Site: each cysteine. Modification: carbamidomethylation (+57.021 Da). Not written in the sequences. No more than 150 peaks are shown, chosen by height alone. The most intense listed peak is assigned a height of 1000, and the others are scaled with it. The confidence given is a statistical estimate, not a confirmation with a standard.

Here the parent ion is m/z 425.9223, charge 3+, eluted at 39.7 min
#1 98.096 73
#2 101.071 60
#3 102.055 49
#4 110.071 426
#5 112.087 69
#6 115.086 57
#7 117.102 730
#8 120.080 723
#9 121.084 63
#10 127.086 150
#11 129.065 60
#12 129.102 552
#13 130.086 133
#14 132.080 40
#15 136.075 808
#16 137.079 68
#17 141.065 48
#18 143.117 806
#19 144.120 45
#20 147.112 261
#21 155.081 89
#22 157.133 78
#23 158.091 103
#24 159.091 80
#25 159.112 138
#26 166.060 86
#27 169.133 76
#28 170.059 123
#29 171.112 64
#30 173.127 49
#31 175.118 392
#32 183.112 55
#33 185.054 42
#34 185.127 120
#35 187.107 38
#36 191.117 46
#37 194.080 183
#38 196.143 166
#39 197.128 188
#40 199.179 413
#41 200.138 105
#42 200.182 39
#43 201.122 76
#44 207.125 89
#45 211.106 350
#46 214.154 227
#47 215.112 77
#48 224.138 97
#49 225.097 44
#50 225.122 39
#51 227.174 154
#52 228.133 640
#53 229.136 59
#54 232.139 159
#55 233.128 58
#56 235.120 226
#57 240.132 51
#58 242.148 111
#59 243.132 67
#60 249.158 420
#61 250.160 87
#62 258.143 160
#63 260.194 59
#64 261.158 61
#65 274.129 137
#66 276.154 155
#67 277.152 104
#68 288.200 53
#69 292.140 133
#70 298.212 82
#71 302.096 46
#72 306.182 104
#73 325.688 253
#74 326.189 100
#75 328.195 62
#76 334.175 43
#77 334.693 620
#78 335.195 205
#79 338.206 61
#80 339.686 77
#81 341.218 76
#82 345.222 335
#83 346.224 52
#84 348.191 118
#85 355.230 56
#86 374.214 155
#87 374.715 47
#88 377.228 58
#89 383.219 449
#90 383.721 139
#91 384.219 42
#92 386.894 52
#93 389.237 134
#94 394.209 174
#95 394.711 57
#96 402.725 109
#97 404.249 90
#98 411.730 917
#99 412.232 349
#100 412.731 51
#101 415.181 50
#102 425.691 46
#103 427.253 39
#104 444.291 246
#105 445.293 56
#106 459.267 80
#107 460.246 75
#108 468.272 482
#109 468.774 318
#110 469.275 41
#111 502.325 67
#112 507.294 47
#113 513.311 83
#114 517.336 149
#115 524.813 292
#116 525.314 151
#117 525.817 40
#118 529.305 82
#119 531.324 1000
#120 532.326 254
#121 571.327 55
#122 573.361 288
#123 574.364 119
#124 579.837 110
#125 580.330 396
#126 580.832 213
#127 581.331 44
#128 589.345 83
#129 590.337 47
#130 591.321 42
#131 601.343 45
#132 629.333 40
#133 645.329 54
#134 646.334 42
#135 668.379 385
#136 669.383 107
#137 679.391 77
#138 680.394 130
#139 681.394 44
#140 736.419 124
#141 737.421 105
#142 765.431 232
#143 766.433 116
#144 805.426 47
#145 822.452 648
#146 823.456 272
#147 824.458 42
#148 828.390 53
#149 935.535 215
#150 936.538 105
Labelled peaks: 175.118 y1, 232.139 y2, 345.222 y3, 444.291 y4, 531.324 y5, 668.379 y6, 334.693 y6^2, 765.431 y7, 383.219 y7^2, 822.452 y8, 411.730 y8^2, 935.535 y9, 468.272 y9^2, 524.813 y10^2, 228.133 b2, 341.218 b3, 158.091 y1-17, 215.112 y2-17, 328.195 y3-17, 513.311 y5-18, 325.688 y6-18^2, 374.214 y7-18^2, 805.426 y8-17, 402.725 y8-18^2, 459.267 y9-18^2, 579.837 y11-18^2, 580.330 y11-17^2, 211.106 b2-17, 200.138 a2, 127.086 internal GP-28, 143.117 internal LG-28, 155.081 internal GP, 159.112 internal SV-28, 171.112 internal LG, 187.107 internal SV, 199.179 internal LL-28, 207.125 internal PH-28, 214.154 internal QL-28, 225.097 internal HS, 227.174 internal LL, 235.120 internal PH, 242.148 internal QL, 292.140 internal GPH, 355.230 internal QLL, 591.321 internal PHSVLG, 101.071 Imm-Q, 110.071 Imm-H, 112.087 Imm-R-17, 144.120 internal LG-28 isotope, 200.182 internal LL-28 isotope, 229.136 b2 isotope, 326.189 y6-18^2 isotope, 335.195 y6^2 isotope, 346.224 y3 isotope, 374.715 y7-18^2 isotope, 383.721 y7^2 isotope, 384.219 y7^2 2nd isotope, 412.232 y8^2 isotope, 412.731 y8^2 2nd isotope, 445.293 y4 isotope, 468.774 y9^2 isotope, 469.275 y9^2 2nd isotope, 525.314 y10^2 isotope, 525.817 y10^2 2nd isotope, 532.326 y5 isotope, 580.832 y11-17^2 isotope, 581.331 y11-17^2 2nd isotope, 669.383 y6 isotope, 766.433 y7 isotope, 823.456 y8 isotope, 824.458 y8 2nd isotope, 936.538 y9 isotope
Leading candidate: VQLLGPHSVLGR, near certain, 99%
PTMs: none
Formula: C57H98N18O15
Error: -0.7 ppm
Protein's organism: Phaeodactylum tricornutum
Neutral mass: 1274.745 Da
Order taken from the database: V1-Q2
Probable co-eluting peptide: LYALLEK [z=2] - 147.112 y1, 276.154 y2, 277.152 b2, 348.191 b3, 389.237 y3, 573.361 y5, 736.419 y6

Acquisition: Sample organism: Phaeodactylum tricornutum. The sample: material: cells. Digest: trypsin. Instrument of acquisition: Q Exactive Plus.